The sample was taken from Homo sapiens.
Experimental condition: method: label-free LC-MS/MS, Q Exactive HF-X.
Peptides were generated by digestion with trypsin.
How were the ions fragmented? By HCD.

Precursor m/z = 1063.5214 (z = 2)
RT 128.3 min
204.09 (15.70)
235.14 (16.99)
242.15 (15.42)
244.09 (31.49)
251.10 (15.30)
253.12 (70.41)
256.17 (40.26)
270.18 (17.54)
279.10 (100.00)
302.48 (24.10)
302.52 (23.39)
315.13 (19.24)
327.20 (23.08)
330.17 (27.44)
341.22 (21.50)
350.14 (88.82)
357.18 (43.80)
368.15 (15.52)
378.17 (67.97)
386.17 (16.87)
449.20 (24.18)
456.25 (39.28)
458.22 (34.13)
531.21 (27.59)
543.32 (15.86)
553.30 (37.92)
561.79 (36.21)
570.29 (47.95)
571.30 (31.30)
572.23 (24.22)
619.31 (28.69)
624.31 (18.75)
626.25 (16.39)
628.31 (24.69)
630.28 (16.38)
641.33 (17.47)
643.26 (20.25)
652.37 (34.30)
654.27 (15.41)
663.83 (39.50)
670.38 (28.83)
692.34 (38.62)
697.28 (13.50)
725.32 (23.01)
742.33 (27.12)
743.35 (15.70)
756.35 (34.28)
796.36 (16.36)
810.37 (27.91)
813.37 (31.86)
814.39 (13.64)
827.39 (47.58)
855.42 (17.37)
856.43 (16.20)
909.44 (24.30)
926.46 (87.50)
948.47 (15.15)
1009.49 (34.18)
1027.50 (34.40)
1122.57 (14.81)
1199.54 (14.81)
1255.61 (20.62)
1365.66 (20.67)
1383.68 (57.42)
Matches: {"AIAANEADAVTLDAGLVYDAY": 0.98}
PTMs: none
Monoisotopic mass: 2125.0215 Da
Precursor mass error: +3.2 ppm
Intensity explained: 62%
Source protein: Serotransferrin (TF, P02787)
Protein positions: 70-90
Protein's organism: Homo sapiens
Neutral mass: 2125.028 Da
Specificity: one end was not made by the enzyme
Ion assignments: 242.15 is int AGL; 244.09 is int NE; 251.10 is int YD-CO; 253.12 is y2; 256.17 is b3; 270.18 is int GLV; 279.10 is int YD; 315.13 is int ANE; 327.20 is b4; 330.17 is int TLD; 341.22 is int AGLV; 350.14 is y3-H2O; 357.18 is int ADAV; 368.15 is y3; 378.17 is int VYD; 386.17 is int AANE; 449.20 is int VYDA; 531.21 is y4; 570.29 is b6; 624.31 is b7-NH3; 630.28 is y5; 641.33 is b7; 743.35 is y6; 756.35 is b8; 810.37 is b9-NH3; 827.39 is b9; 909.44 is b10-NH3; 926.46 is b10; 1009.49 is b11-H2O; 1027.50 is b11; 1122.57 is b12-H2O; 1255.61 is b13; 1365.66 is b15-H2O; 1383.68 is b15